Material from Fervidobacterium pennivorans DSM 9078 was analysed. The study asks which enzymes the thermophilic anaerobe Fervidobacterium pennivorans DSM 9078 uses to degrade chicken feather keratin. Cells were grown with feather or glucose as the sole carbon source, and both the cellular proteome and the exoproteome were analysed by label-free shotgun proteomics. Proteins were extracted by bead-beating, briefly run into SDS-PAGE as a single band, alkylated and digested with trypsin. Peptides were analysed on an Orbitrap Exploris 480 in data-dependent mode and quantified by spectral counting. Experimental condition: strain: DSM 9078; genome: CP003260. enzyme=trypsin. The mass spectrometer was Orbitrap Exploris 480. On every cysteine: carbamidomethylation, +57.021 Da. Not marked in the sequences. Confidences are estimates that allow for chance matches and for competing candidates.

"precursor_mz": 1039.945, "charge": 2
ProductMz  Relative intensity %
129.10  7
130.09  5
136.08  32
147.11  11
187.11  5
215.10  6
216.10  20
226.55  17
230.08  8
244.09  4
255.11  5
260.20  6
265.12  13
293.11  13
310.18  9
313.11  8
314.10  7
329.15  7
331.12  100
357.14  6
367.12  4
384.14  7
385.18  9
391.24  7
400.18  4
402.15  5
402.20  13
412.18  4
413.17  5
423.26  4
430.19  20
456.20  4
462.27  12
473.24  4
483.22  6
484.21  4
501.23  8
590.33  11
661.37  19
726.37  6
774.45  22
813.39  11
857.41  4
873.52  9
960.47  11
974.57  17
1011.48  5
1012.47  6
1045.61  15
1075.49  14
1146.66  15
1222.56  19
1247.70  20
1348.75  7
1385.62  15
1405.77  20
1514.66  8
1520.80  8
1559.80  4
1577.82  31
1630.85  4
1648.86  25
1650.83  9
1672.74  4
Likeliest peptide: YENGTEYFDFSSTDIYK [99%]
Calculated mass: 2077.8793 Da | Matched intensity: 24% | Bonds covered: 12 of 16 | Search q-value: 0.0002 | Protein match: Redox protein, regulator of disulfide bond formation (Ferpe_0826, H9UBP9) | Position in protein: 67-83 | Precursor neutral mass: 2077.875 Da
Peaks accounted for: y(1) = 147.11, y(2) = 310.18, y(3) = 423.26, y(6) = 726.37, y(7) = 813.39, y(8) = 960.47, y(9) = 1075.49, y(10) = 1222.56, y(11) = 1385.62, y(12) = 1514.66, y(14) = 1672.74, b(2) = 293.11, y(1)-H2O = 129.10, y(1)-NH3 = 130.09, a(2) = 265.12, immonium Y = 136.08